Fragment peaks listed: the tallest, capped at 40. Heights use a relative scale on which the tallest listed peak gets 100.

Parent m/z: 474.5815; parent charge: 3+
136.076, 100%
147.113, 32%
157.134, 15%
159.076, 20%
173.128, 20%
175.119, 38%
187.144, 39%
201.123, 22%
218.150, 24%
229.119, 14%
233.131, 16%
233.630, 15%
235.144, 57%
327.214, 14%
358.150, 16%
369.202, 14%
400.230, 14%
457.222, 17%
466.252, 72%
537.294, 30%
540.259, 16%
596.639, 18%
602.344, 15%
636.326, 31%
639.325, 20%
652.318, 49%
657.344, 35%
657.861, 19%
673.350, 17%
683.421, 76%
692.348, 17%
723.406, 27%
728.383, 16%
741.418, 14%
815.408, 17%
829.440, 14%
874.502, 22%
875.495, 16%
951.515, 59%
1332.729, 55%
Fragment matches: imm. Y (136.076) | y4 (466.252) | y6 (652.318) | y1 (175.119) | b5 (657.344) | y5 (537.294) | b5-H2O (639.325) | b3 (457.222) | b4-H2O (540.259) | b2 (358.150) | y4²⁺ (233.630) | y3 (369.202)
Suggested sequence: YH[Carbamidomethyl]VTVIDAPGHR [45%]; else [Carbamidomethyl]-YHVTVIDAPGHR [25%]; else none of these [30%]
Localization is not certain.
Precursor neutral mass: 1420.723 Da

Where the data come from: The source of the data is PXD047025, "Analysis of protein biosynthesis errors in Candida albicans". Sample organism: Candida albicans. Experimental condition: strain: T0; genotype: wild type; material: cells; medium: YPD; time: exponential phase (OD 1.0-1.5). The protease here was trypsin. Run on Q Exactive.